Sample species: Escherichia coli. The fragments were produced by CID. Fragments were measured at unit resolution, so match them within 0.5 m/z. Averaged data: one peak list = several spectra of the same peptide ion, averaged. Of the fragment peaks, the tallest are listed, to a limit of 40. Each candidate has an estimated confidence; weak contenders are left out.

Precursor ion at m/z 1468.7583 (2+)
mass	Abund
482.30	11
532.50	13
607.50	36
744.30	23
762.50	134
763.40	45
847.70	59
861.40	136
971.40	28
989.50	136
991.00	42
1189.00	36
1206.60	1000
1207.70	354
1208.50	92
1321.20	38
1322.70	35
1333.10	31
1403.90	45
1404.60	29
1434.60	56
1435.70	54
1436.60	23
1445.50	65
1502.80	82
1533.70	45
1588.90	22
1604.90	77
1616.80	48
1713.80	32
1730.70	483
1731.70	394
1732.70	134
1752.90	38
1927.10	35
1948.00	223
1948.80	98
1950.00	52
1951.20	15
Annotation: 482.30 is y4, 847.70 is y7, 1206.60 is y10, 1434.60 is y12, 1533.70 is y13, 1604.90 is y14, 1948.00 is y17, 762.50 is b7, 861.40 is b8, 989.50 is b9, 1403.90 is b13, 1502.80 is b14, 1730.70 is b16, 1927.10 is b18, 607.50 is b6-H2O, 744.30 is b7-H2O, 971.40 is b9-H2O, 1713.80 is b16-NH3, 763.40 is b7 13C, 1207.70 is y10 13C, 1435.70 is y12 13C, 1731.70 is b16 13C, 1948.80 is y17 13C
Call: Q[Gln->pyro-Glu]AFHSAHVQPVFAVLDPVYTYTLPPR
Chance of being right: 0.90
Competing matches: none found
Chemical formula: C140H202N34O36
Calculated mass: 2935.5021 Da
Share of listed intensity explained: 83%
Protein match: NADPH-dependent aldehyde reductase YqhD (yqhD, Q46856)